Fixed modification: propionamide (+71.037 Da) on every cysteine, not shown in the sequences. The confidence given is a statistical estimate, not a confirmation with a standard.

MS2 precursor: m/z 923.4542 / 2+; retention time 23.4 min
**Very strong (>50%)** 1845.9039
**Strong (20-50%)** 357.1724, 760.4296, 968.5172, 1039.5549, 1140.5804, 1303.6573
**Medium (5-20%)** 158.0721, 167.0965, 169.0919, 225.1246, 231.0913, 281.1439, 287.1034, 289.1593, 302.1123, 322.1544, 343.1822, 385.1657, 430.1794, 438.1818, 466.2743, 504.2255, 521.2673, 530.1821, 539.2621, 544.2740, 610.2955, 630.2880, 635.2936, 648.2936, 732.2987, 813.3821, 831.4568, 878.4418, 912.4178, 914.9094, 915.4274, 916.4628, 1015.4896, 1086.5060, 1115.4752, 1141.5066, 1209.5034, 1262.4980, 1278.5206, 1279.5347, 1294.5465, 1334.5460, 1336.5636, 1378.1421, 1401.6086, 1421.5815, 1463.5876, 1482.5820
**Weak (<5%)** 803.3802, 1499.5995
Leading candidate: LQDWYTAHALNLNMR
Confidence: high
Formula: C82H124N24O23S
Mass error: -2.9 ppm
Share of listed intensity explained: 29%
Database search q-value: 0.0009
Order taken from the database: L1-D3, L10-R15
Peak labels:
760.4296  y6
831.4568  y7
968.5172  y8
1039.5549  y9
1140.5804  y10
1303.6573  y11
357.1724  b3
1086.5060  b9
225.1246  b2-NH3

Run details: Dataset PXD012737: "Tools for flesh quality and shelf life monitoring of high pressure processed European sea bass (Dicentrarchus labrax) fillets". The biological source of the sample is Dicentrarchus labrax. Digestion: trypsin. Source instrument: TripleTOF 5600.